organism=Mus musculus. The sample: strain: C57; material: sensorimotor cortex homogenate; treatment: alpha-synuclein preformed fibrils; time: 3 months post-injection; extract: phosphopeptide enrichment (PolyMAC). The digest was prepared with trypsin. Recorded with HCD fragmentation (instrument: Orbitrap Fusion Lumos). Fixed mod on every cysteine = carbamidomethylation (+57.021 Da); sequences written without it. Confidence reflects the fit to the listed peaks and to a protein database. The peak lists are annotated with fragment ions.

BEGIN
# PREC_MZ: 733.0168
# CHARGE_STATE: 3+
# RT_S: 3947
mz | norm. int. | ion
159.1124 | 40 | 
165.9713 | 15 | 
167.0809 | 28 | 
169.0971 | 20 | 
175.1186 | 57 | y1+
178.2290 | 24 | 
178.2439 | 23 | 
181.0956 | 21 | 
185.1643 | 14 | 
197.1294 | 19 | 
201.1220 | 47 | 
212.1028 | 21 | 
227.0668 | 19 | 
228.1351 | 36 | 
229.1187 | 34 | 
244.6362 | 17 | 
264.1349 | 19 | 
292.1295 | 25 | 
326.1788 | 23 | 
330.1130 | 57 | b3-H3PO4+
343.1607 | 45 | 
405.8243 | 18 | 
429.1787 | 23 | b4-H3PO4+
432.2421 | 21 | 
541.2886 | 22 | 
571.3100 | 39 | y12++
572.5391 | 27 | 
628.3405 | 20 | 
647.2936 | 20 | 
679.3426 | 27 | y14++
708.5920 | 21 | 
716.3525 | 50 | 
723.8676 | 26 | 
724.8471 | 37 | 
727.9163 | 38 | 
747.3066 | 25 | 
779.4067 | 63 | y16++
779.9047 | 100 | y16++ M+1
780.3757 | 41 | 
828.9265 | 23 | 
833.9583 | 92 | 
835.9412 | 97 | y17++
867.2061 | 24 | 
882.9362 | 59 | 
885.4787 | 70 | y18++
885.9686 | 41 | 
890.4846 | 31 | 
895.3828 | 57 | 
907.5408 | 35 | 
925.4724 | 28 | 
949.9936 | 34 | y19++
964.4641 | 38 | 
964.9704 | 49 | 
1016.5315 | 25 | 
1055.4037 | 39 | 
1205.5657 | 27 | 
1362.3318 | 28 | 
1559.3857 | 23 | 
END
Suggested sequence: S(+79.97)MEVLSITDAGSGGSPVPTRR
Probability: 0.90
Competing matches: n/a
Formula: C87H150N27O35PS
Calculated monoisotopic mass: 2196.0246 Da
Matched intensity: 28%
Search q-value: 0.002
Protein match: Serine/threonine-protein kinase BRSK1 (Brsk1, Q5RJI5)
Residues: 399-419
Species: Mus musculus